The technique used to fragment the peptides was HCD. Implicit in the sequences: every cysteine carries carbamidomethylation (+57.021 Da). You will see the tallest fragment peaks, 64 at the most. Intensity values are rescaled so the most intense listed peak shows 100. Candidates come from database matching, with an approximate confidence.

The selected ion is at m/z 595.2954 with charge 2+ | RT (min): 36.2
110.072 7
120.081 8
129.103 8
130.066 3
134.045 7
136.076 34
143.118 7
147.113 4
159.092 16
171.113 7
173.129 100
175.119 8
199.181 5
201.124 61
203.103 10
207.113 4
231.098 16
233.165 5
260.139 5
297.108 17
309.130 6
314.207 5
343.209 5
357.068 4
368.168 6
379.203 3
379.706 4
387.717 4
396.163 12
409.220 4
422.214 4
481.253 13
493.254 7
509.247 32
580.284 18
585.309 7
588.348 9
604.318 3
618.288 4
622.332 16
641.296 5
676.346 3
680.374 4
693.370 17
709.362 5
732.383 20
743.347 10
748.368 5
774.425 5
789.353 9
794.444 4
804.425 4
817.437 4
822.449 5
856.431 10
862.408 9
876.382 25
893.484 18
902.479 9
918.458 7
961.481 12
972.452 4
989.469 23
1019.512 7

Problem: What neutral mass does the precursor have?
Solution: The neutral mass is 1188.576 Da, from (m/z − 1.00728) × 2.

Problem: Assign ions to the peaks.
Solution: 110.072 (imm H), 134.045 (y1), 136.076 (imm Y), 173.129 (a2), 201.124 (b2), 297.108 (y2), 309.130 (internal-GNH), 314.207 (b3), 396.163 (internal-SGNH), 422.214 (internal-GNHI), 618.288 (y5), 709.362 (b7), 789.353 (y7), 822.449 (b8), 876.382 (y8), 893.484 (b9), 989.469 (y9)

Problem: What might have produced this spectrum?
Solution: SLLSGNHIAYD, probability 99%